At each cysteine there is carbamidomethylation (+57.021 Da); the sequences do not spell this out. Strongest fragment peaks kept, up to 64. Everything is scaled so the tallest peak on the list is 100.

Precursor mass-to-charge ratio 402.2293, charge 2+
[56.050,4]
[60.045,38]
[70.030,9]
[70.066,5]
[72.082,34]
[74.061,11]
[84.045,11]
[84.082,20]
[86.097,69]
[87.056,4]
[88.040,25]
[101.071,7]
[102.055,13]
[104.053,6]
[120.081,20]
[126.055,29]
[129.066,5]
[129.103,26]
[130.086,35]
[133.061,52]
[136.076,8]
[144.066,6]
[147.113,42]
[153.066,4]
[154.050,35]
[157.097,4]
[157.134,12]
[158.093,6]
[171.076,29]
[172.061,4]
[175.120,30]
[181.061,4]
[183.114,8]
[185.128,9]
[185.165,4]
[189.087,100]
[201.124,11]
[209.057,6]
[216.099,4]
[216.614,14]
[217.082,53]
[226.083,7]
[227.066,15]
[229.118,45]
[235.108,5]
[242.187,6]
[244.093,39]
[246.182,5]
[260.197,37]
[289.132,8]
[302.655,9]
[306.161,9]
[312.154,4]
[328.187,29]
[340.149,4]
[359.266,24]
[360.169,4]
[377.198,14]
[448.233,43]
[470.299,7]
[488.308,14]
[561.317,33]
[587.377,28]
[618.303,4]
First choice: SEVEVLK, 99%
Modified residues: none
Mass error: +0.5 ppm
Matched intensity: 48%
Bond coverage: 5 of 6
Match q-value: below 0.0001
Observed mass: 802.444 Da
Residues whose order the peaks leave open: S1-E2
Fragment assignments:
[56.050,4] ?
[60.045,38] a1
[70.030,9] ?
[70.066,5] ?
[72.082,34] immonium V
[74.061,11] ?
[84.045,11] immonium E-H2O
[84.082,20] immonium K-NH3
[86.097,69] immonium L/I
[87.056,4] ?
[88.040,25] ?
[101.071,7] ?
[102.055,13] immonium E
[104.053,6] ?
[120.081,20] ?
[126.055,29] ?
[129.066,5] ?
[129.103,26] y1-H2O
[130.086,35] y1-NH3
[133.061,52] ?
[136.076,8] ?
[144.066,6] ?
[147.113,42] y1
[153.066,4] ?
[154.050,35] ?
[157.097,4] ?
[157.134,12] ?
[158.093,6] ?
[171.076,29] ?
[172.061,4] ?
[175.120,30] ?
[181.061,4] ?
[183.114,8] ?
[185.128,9] ?
[185.165,4] ?
[189.087,100] a2
[201.124,11] ?
[209.057,6] ?
[216.099,4] ?
[216.614,14] ?
[217.082,53] b2
[226.083,7] ?
[227.066,15] ?
[229.118,45] ?
[235.108,5] ?
[242.187,6] y2-H2O
[244.093,39] ?
[246.182,5] ?
[260.197,37] y2
[289.132,8] ?
[302.655,9] ?
[306.161,9] ?
[312.154,4] ?
[328.187,29] internal-VEV
[340.149,4] ?
[359.266,24] y3
[360.169,4] ?
[377.198,14] ?
[448.233,43] ?
[470.299,7] y4-H2O
[488.308,14] y4
[561.317,33] ?
[587.377,28] y5
[618.303,4] ?

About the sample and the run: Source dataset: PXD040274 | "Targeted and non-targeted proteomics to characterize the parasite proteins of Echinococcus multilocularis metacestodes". Organism(s): Echinococcus multilocularis. The study characterises the proteome of in vitro grown Echinococcus multilocularis metacestodes, comparing vesicle tissue, vesicle fluid and conditioned culture medium, plus vesicle fluid from infected mice, and uses targeted proteomics to follow uptake of HA-tagged antigen B subunits. Experimental condition: material: metacestode vesicle tissue; method: nanoLC C18, Q Exactive, data-dependent label-free. The enzyme used for digestion was trypsin. Ions fragmented via HCD.